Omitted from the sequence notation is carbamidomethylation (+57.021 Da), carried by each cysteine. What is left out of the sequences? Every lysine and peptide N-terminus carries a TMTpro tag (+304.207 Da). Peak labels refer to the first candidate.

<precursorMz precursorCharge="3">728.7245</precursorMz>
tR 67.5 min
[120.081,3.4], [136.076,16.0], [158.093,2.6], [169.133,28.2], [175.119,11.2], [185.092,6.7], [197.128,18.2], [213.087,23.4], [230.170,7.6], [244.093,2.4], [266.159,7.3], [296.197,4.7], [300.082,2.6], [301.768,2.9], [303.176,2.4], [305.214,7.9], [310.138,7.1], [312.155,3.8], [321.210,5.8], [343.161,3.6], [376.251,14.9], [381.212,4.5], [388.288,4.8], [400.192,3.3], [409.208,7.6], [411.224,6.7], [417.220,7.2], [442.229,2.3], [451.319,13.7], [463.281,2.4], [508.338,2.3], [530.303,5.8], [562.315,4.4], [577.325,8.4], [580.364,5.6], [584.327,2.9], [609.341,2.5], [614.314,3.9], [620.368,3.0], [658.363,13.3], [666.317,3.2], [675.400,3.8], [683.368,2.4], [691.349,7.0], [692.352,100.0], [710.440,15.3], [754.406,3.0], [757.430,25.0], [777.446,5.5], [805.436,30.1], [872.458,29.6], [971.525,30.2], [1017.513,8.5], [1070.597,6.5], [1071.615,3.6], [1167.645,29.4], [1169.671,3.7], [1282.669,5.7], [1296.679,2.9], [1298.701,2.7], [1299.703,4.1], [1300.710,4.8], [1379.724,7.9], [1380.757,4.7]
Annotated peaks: 175.119 = y1 +R, 303.176 = y2 +Q, 417.220 = y3 +N, 530.303 = y4 +I, 658.363 = y5 +Q, 757.430 = y6 +V, 872.458 = y7 +D, 971.525 = y8 +V, 1070.597 = y9 +V, 1167.645 = y10 +P, 584.327 = y10++, 1282.669 = y11 +D, 1379.724 = y12 +P, 376.251 = b1 +A, 463.281 = b2 +S, 577.325 = b3 +N, 692.352 = b4 +D, 805.436 = b5 +I, 1017.513 = b7 +PD, 158.093 = y1-NH3, 400.192 = y3-NH3, 777.446 = a5, 169.133 = internal-PV-CO, 185.092 = internal-PD-CO, 197.128 = internal-PV, 213.087 = internal-PD, 296.197 = internal-PVV, 310.138 = internal-PDP, 312.155 = internal-DPV, 343.161 = internal-NDI, 409.208 = internal-PDPV, 411.224 = internal-DPVV, 442.229 = internal-VDVQ, 305.214 = cleaved tag
Proposed sequence: ASNDIPDPVVDVQINQR - 99%
Calculated mass: 2183.1507 Da | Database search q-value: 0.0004 | Measured neutral mass: 2183.152 Da | Residues the ladder does not order: none

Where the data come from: The specimen is from Arabidopsis thaliana. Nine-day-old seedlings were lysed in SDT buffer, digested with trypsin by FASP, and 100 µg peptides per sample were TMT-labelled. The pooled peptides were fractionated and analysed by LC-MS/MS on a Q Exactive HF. Experimental condition: material: seedlings; medium: MS solid medium. The digestion used trypsin. Instrument and fragmentation method: Q Exactive HF, HCD.